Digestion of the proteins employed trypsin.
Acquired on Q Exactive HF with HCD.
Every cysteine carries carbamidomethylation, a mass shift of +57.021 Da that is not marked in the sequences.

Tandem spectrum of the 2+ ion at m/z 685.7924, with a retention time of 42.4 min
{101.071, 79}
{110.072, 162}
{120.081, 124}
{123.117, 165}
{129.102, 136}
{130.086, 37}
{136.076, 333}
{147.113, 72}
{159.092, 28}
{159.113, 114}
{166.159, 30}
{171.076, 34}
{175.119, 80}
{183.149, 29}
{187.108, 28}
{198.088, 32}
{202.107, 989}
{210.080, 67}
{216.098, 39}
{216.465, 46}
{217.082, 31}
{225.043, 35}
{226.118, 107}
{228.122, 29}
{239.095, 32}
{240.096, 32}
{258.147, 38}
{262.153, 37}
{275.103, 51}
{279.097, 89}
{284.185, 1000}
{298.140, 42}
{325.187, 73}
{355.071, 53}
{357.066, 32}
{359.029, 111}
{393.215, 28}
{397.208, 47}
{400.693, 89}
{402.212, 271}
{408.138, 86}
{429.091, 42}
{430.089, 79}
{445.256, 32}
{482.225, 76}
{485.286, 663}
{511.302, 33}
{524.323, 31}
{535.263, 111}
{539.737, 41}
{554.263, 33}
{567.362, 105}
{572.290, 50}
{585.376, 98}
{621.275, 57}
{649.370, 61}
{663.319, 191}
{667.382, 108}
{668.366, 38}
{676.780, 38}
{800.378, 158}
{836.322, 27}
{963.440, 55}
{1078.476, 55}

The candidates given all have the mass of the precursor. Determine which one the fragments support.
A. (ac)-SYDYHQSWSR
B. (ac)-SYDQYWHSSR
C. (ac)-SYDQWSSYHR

Choice A, (ac)-SYDYHQSWSR. b and y ion matches: 13 for A, 8 for B and 7 for C.

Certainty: 0.99
Assigned peaks:
Imm-Y	136.076
y5	663.319
Imm-H	110.072
y6	800.378
y4	535.263
y6²⁺	400.693
b3	408.138
y1	175.119
Imm-Q	101.071
y7²⁺	482.225
y9²⁺	621.275
y8	1078.476
y7	963.440
b2-H2O	275.103
y8²⁺	539.737
parent-H2O²⁺	676.780
y2	262.153
Imm-W	159.092
b6	836.322